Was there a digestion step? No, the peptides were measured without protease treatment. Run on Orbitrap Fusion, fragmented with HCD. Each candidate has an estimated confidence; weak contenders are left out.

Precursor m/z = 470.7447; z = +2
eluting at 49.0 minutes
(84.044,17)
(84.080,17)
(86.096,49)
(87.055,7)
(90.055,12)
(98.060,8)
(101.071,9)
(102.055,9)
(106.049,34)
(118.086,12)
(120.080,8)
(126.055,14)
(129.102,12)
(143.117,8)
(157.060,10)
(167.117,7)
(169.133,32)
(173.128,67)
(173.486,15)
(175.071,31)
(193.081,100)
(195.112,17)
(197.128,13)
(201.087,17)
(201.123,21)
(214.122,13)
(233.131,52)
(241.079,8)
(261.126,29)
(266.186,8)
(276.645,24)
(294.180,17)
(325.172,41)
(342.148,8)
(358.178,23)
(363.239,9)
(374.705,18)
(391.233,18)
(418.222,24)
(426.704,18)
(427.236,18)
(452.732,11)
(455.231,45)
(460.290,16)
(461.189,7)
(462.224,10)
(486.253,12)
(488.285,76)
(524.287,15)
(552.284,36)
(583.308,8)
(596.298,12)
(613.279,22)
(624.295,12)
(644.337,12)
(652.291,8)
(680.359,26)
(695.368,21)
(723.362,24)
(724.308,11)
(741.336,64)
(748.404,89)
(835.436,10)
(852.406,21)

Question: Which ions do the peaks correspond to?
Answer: {"106.049": "y1 +S", "193.081": "y2 +S", "486.253": "y5 +PPV", "583.308": "y6 +P", "680.359": "y7 +P", "261.126": "b2 +M[Oxidation]L", "358.178": "b3 +P", "455.231": "b4 +P", "552.284": "b5 +P", "748.404": "b7 +PV", "835.436": "b8 +S", "175.071": "y2-H2O", "197.128": "b2-CH4SO", "294.180": "b3-CH4SO", "391.233": "b4-CH4SO", "488.285": "b5-CH4SO", "233.131": "a2", "427.236": "a4", "524.287": "a5", "86.096": "imm. L/I"}

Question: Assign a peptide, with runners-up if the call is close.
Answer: M[Oxidation]LPPPPVSS
Confidence: confident, 99%
Close rivals: none found

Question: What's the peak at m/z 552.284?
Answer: It is b5 at m/z 552.284: the first 5 residues (MLPPP), charge 1+.